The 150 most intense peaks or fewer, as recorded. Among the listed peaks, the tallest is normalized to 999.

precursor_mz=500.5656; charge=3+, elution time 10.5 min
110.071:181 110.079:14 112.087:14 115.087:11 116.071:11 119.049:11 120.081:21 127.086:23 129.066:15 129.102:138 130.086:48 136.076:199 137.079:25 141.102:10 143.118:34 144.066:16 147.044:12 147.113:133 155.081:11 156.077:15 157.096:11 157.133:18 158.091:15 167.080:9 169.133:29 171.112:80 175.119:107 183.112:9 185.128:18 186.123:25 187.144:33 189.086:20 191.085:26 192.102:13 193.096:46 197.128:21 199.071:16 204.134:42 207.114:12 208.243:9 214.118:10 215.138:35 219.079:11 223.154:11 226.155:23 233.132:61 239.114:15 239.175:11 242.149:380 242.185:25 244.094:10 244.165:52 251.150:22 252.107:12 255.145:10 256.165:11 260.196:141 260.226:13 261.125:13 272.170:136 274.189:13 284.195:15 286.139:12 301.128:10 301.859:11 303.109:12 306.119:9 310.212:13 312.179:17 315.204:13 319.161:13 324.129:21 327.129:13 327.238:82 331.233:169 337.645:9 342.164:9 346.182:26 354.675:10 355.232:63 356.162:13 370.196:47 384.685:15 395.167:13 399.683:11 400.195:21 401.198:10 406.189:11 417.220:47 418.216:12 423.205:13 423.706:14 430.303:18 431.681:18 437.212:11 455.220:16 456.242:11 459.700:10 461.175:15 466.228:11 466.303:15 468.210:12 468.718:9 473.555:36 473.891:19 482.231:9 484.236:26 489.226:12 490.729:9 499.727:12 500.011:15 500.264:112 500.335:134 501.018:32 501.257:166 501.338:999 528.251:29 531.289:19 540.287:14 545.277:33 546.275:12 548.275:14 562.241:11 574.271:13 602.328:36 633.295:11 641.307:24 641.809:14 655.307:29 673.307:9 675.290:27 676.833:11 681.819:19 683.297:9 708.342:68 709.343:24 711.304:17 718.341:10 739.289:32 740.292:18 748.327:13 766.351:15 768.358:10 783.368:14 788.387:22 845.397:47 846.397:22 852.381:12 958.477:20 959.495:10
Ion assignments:
175.119  y1
346.182  y3
417.220  y4
545.277  y5
708.342  y6
354.675  y6^2
845.397  y7
423.205  y7^2
958.477  y8
548.275  y9^2
641.307  y11^2
676.833  y12^2
219.079  b2
158.091  y1-NH3
400.195  y4-NH3
528.251  y5-NH3
155.081  b2-CH4SO
191.085  a2
306.119  int(GEH-H2O)
324.129  int(GEH)
395.167  int(AGEH)
437.212  int(GEHL)
110.071  immonium H
112.087  immonium R-NH3
136.076  immonium Y
137.079  immonium Y iso1
401.198  y4-NH3 iso1
423.706  y7^2 iso1
641.809  y11^2 iso1
709.343  y6 iso1
846.397  y7 iso1
Best match: M(+15.99)AGEHLHYQAGNR, 0.99
Modified residues: oxidation on M1
Chemical formula: C62H94N22O20S
Mass error: +0.9 ppm
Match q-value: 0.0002
Observed mass: 1498.675 Da

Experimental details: Digestion of the proteins employed trypsin. Acquisition details: instrument Q Exactive, fragmentation HCD.